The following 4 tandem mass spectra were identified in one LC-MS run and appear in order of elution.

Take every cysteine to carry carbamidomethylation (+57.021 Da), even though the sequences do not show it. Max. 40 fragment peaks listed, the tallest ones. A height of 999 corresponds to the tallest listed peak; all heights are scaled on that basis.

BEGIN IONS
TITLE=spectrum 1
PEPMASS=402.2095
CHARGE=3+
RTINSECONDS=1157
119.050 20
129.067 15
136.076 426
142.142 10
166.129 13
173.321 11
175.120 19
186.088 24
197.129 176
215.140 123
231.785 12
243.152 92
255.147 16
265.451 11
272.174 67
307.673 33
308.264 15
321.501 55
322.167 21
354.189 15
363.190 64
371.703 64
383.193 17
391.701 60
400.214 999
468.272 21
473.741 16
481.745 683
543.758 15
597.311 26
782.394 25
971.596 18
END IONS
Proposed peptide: ELYGQEGRPR [99%]
Modifications: none | Monoisotopic mass: 1203.5996 Da | Precursor mass error: +5.8 ppm
Marked peaks: y1 = 175.120, y2 = 272.174, y4²⁺ = 243.152, y5²⁺ = 307.673, y6²⁺ = 371.703, y7²⁺ = 400.214, y8²⁺ = 481.745, y8³⁺ = 321.501, y2-NH3 = 255.147, y4-NH3 = 468.272, y5-NH3 = 597.311, y6-NH3²⁺ = 363.190, y7-NH3 = 782.394, y7-NH3²⁺ = 391.701, a2 = 215.140, int GQ = 186.088, immonium Y = 136.076

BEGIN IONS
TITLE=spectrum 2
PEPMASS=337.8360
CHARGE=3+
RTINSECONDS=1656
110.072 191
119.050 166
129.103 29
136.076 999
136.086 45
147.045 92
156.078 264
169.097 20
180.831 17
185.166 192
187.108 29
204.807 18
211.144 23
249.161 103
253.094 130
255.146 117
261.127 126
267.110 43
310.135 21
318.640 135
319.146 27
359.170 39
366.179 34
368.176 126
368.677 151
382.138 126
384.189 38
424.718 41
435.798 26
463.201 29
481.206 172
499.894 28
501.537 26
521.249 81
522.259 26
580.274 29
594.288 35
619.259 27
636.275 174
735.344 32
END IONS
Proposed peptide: YLVDHEVH [99%]
Modifications: none | Monoisotopic mass: 1010.4821 Da | Precursor mass error: +4.0 ppm
Marked peaks: y1 = 156.078, y2 = 255.146, y3 = 384.189, y4 = 521.249, y4²⁺ = 261.127, y5 = 636.275, y5²⁺ = 318.640, y6 = 735.344, y6²⁺ = 368.176, y7²⁺ = 424.718, y3-H2O = 366.179, y6-H2O²⁺ = 359.170, a2 = 249.161, int DH = 253.094, int HE = 267.110, int DHE = 382.138, int VDHE = 481.206, immonium H = 110.072, immonium Y = 136.076

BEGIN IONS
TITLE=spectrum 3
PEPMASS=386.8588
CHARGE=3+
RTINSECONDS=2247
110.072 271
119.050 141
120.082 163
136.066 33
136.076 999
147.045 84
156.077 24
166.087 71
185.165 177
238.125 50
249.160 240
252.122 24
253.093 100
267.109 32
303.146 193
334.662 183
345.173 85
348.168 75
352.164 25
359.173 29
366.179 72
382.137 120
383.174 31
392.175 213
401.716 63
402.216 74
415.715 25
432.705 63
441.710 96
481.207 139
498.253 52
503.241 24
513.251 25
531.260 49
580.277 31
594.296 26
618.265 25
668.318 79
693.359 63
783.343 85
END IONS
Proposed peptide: YLVDHEVHF [99%]
Modifications: none | Monoisotopic mass: 1157.5506 Da | Precursor mass error: +3.5 ppm
Marked peaks: y1 = 166.087, y2 = 303.146, y3 = 402.216, y4 = 531.260, y5 = 668.318, y5²⁺ = 334.662, y6 = 783.343, y6²⁺ = 392.175, y7²⁺ = 441.710, y8²⁺ = 498.253, y4-H2O = 513.251, y6-H2O²⁺ = 383.174, y7-H2O²⁺ = 432.705, a2 = 249.160, int DH = 253.093, int HE = 267.109, int HEV-H2O = 348.168, int VDH = 352.164, int HEV = 366.179, int DHE = 382.137, int VDHE = 481.207, int HEVH = 503.241, immonium H = 110.072, immonium F = 120.082, immonium Y = 136.076

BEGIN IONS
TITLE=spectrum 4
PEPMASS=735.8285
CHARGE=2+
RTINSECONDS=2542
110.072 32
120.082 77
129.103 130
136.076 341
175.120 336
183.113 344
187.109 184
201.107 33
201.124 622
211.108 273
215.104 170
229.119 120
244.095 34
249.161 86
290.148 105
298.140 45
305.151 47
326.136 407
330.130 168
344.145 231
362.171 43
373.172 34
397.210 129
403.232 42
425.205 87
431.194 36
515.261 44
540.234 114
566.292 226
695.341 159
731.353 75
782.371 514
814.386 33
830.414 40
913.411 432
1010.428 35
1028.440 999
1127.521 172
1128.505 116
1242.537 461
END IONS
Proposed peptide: EVDVDMSEYLDR [99%]
Modifications: none | Monoisotopic mass: 1469.6344 Da | Precursor mass error: +5.5 ppm
Marked peaks: y1 = 175.120, y2 = 290.148, y3 = 403.232, y4 = 566.292, y5 = 695.341, y6 = 782.371, y7 = 913.411, y8 = 1028.440, y10 = 1242.537, b2 = 229.119, b3 = 344.145, y8-H2O = 1010.428, b2-H2O = 211.108, b3-H2O = 326.136, b4-H2O = 425.205, b5-H2O = 540.234, a2 = 201.124, int VD-CO = 187.109, int VD = 215.104, int DVD = 330.130, immonium Y = 136.076

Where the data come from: Source species: Homo sapiens. The technique used to fragment the peptides was HCD.